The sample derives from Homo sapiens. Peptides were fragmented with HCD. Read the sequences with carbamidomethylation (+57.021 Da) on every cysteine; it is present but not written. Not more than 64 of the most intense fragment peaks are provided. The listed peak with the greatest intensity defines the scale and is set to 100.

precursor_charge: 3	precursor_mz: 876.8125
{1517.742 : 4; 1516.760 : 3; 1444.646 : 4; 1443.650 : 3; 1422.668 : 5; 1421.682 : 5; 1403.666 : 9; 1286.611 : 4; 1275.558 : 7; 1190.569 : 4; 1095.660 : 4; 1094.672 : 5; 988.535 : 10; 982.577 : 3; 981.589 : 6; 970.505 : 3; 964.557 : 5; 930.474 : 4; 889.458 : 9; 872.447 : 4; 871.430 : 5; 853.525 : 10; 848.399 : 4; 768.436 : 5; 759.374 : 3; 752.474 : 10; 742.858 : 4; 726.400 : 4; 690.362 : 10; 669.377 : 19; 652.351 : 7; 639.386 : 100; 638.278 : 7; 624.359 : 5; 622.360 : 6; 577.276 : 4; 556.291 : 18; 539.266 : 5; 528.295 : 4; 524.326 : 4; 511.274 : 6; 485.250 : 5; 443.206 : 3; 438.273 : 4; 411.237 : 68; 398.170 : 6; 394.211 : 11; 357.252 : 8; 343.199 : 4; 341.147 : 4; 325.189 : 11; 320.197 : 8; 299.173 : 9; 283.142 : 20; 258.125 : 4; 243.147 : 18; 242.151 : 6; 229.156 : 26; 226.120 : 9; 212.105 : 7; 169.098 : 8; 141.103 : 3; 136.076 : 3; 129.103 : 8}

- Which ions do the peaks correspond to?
  y6 = 639.386; int(PANK) = 411.237; y2 = 229.156; int(PAN) = 283.142; b6 = 669.377; b5 = 556.291; int(NK) = 243.147; int(LQT-H2O) = 325.189; y8 = 853.525; b9 = 988.535; y7 = 752.474; b8 = 889.458; b3 = 299.173; b14-H2O = 1403.666; y6++ = 320.197; y3 = 357.252; int(PA) = 169.098; b6-NH3 = 652.351; y9 = 981.589; y6-NH3 = 622.360; int(LQ) = 242.151; y15-H2O++ = 768.436; y9-NH3 = 964.557; b4 = 485.250; y10 = 1094.672; b14 = 1421.682; b5-NH3 = 539.266; b8-NH3 = 872.447; b15-NH3 = 1517.742; b7 = 726.400; int(WA) = 258.125; int(LQT) = 343.199; a5 = 528.295; b15-H2O = 1516.760; int(PA-CO) = 141.103; int(GQWA) = 443.206; immonium Y = 136.076

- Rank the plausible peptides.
  LGQWAIGYVSSDGSILQTIPANKPL - firm, 99%

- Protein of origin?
  E3 ubiquitin-protein ligase CBL-C (CBLC, Q9ULV8), residues 270 to 294.

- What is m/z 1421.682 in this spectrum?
  At m/z 1421.682 the ion is b14, which denotes the first 14 residues (LGQWAIGYVSSDGS), charge 1+.

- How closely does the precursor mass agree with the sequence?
  The calculated m/z equals 876.8059; accordingly, the error equals +7.5 ppm.